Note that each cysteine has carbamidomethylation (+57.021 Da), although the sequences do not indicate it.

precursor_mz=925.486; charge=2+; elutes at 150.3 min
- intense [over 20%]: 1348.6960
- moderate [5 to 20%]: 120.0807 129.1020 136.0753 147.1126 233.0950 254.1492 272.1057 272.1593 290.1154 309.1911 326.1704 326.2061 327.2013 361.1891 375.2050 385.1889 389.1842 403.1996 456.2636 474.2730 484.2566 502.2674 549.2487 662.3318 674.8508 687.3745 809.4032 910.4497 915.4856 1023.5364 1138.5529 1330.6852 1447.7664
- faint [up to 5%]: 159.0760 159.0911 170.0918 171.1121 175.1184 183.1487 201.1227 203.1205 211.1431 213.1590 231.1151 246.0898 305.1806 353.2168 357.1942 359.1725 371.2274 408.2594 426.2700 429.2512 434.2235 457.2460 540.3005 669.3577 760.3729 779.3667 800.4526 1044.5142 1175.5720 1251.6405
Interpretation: LGTMVPLDLTFIDETGK
Estimated confidence: 0.99
Other possibilities: none
Modified residues: none
Molecular formula: C83H136N18O27S
Share of listed intensity explained: 72%
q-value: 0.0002
Stretches of unproven order: L1-G2, T15-G16
Fragment matches: imm. F at 120.08, y_1-18 at 129.10, y_1 at 147.11, int GT at 159.08, b_2 at 171.11, int PL-28 at 183.15, int MV-28 at 203.12, int PL at 211.14, int MV at 231.12, int TM at 233.10, b_3-18 at 254.15, int GTM-18 at 272.11, b_3 at 272.16, int GTM at 290.12, y_3 at 305.18, int PLD at 326.17, a_4 at 375.21, b_4-18 at 385.19, int GTMV at 389.18, b_4 at 403.20, y_4 at 434.22, a_5 at 474.27, b_5-18 at 484.26, b_5 at 502.27, int PLDLT at 540.30, y_5 at 549.25, y_6 at 662.33, y_12(2+) at 674.85, y_7 at 809.40, y_8 at 910.45, y_9 at 1023.54, y_10 at 1138.55, y_11 at 1251.64, y_12-18 at 1330.69, y_12 at 1348.70, y_13 at 1447.77

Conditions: The sample: organism: microbial mat metagenome (Epsilon- and Gammaproteobacteria); material: filamentous microbial biofilm; setting: shallow-water marine gas vent, about 3 m depth; extract: total protein, Laemmli buffer and urea, in-gel trypsin digest; method: label-free nanoLC-MS/MS, C18, Q Exactive HF, data-dependent acquisition. Digestion of the proteins employed trypsin.